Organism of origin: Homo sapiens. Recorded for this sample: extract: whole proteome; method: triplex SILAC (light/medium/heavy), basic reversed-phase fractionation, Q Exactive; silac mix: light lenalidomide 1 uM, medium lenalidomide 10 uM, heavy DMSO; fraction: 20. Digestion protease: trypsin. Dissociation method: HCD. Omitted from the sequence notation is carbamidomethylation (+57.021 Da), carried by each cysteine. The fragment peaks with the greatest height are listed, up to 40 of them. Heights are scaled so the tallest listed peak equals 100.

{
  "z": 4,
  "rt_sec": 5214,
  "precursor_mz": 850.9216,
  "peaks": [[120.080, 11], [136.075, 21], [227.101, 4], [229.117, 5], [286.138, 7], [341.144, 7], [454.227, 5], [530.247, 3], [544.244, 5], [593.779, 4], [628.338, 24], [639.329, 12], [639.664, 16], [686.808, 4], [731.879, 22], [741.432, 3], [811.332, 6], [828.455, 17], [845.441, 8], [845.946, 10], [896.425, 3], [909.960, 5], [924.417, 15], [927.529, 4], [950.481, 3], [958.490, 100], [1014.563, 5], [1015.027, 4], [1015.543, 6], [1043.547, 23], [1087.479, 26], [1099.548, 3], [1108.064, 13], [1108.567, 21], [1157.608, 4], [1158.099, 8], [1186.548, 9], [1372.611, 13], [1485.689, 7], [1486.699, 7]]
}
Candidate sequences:
1) FEAHPNDLYVEGLPENIPFRSPSWYGIPR (probable)
Molecular formula: C159H226N40O44; Monoisotopic mass: 3399.6677 Da; Precursor mass error: -3.0 ppm; Source protein: General transcription factor II-I (GTF2I, P78347); Precursor neutral mass: 3399.657 Da; Residues the ladder does not order: F1-D7, N16-I17, P18-R29
Annotated peaks:
120.080	Imm-F
136.075	Imm-Y
227.101	int PE
229.117	int DL
286.138	int VEG
341.144	int PEN
454.227	int LPEN
544.244	b9 2+
593.779	b10 2+
639.329	y16 3+
639.664	y16 3+ isotope
686.808	b12 2+
731.879	y12 2+
811.332	b7
845.441	y14 2+
845.946	y14 2+ isotope
896.425	a8
909.960	y15 2+
924.417	b8
958.490	y16 2+
1015.027	y17 2+
1043.547	y18 2+
1087.479	b9
1099.548	y19-NH3 2+
1108.064	y19 2+
1108.567	y19 2+ isotope
1157.608	y20 2+
1158.099	y20 2+ isotope
1186.548	b10
1372.611	b12
1485.689	b13
1486.699	b13 isotope